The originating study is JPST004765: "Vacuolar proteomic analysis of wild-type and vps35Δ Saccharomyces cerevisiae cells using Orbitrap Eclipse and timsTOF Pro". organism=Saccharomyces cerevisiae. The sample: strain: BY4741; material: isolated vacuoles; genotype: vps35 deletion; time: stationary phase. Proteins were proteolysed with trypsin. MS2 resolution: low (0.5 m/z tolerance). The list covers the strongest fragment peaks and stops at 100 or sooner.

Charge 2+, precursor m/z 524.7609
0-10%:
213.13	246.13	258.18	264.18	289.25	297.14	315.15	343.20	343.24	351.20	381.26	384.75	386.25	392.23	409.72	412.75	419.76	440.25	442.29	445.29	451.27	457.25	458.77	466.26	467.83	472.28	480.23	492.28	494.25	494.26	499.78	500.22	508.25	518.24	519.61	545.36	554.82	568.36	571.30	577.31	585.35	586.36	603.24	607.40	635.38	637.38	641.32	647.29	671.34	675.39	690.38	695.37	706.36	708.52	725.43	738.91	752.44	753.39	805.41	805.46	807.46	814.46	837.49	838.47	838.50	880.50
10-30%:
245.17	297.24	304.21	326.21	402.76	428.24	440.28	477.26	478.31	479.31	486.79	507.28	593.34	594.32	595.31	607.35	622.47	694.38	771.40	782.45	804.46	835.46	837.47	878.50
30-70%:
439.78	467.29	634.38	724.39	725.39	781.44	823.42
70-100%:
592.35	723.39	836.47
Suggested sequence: DPLMNSLMK 99%
PTMs: none
Theoretical neutral mass: 1047.5093 Da
Backbone bonds with an ion: 6 of 8
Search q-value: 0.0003
Protein match: Autophagy-related protein 14 (ATG14, P38270)
Protein's organism: Saccharomyces cerevisiae
Observed mass: 1047.507 Da
Order not fixed by the main ion series: S6-L7, M8-K9
Peak assignments:
- b2, 213.13
- b3, 326.21
- b4, 457.25
- y8++, 467.29
- y4, 478.31
- b5, 571.30
- y5, 592.35
- y5 M+1, 593.34
- b6-NH3, 641.32
- y6-NH3, 706.36
- y6, 723.39
- y6 M+1, 724.39
- b7-H2O, 753.39
- b7, 771.40
- y7, 836.47
- y7 M+1, 837.47